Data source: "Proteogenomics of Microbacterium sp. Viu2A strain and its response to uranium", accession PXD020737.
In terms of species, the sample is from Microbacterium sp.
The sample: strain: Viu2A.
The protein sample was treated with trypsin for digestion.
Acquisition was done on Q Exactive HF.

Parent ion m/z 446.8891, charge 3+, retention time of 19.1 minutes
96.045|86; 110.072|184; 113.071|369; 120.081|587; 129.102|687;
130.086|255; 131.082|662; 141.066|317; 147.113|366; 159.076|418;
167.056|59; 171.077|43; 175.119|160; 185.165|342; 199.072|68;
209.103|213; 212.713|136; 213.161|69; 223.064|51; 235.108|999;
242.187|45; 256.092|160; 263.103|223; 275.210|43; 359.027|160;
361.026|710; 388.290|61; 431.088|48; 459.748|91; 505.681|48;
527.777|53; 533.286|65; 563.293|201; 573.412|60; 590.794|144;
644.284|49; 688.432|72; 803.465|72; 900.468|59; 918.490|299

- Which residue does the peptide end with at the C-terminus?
  K, lysine.

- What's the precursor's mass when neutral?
  With 1.00728 as the proton mass, (m/z − 1.00728) × 3 = 1337.645 Da.

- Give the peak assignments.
  m/z 120.081: immonium F
m/z 129.102: y1-H2O
m/z 130.086: y1-NH3
m/z 131.082: a2
m/z 141.066: b2-H2O
m/z 147.113: y1
m/z 159.076: b2
m/z 235.108: DF-CO internal
m/z 242.187: KL internal
m/z 256.092: b3-H2O
m/z 263.103: DF internal
m/z 275.210: y2
m/z 388.290: y3
m/z 459.748: y8²⁺
m/z 533.286: y9²⁺
m/z 573.412: y5
m/z 590.794: y10²⁺
m/z 688.432: y6
m/z 803.465: y7
m/z 900.468: y8-H2O
m/z 918.490: y8

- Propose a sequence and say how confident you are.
  GTDFDDDGKLKK
Confidence: near certain

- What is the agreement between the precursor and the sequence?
  -0.6 ppm, based on a calculated m/z of 446.8894.

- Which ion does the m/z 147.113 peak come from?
  The peak at m/z 147.113 is y1: the last residue (K), charge 1+.

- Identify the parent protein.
  Type I DNA topoisomerase (topA, A0ACD4B3D9, Microbacterium maritypicum), residues 232 to 243 (not unique: other genes encoding it, 1).